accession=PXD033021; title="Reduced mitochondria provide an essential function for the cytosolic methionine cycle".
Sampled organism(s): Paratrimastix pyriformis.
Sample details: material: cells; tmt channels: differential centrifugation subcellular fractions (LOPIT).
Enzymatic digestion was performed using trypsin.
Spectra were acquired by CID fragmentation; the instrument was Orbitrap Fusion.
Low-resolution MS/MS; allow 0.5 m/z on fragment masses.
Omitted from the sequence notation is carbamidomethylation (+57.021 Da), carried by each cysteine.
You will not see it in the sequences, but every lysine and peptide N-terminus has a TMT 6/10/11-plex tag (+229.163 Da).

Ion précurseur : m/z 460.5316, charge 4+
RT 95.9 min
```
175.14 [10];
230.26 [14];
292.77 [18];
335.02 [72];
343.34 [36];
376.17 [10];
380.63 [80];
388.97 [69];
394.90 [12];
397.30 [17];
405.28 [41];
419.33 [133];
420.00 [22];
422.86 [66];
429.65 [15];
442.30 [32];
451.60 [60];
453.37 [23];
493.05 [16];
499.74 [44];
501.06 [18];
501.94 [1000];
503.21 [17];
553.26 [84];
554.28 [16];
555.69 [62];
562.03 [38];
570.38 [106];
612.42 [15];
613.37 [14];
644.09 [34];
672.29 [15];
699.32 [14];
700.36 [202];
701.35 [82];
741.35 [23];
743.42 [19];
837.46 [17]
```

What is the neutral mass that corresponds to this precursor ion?
1838.097 Da, from (m/z − 1.00728) × 4.

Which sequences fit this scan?
LPIFHPEKPFR
Conf.: 0.99

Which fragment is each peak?
335.02: y6^3+; 343.34: b1; 380.63: y7^3+; 388.97: y4^2+; 419.33: y3 or b5^2+; 453.37: y5^2+; 499.74: y10^3+; 501.94: y6^2+; 553.26: b3; 554.28: b3 isotope; 570.38: y7^2+; 644.09: y8^2+; 700.36: b4 or y9^2+

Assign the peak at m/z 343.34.
The ion at m/z 343.34 is b1, corresponding to the first residue (L), charge 1+.

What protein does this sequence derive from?
5'-3' exoribonuclease 1 (PAPYR_3247, A0ABQ8UN46), residues 916 to 926.

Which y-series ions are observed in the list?
y4, y5, y6, y7, y8 and y10.

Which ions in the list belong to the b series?
b1 and b3.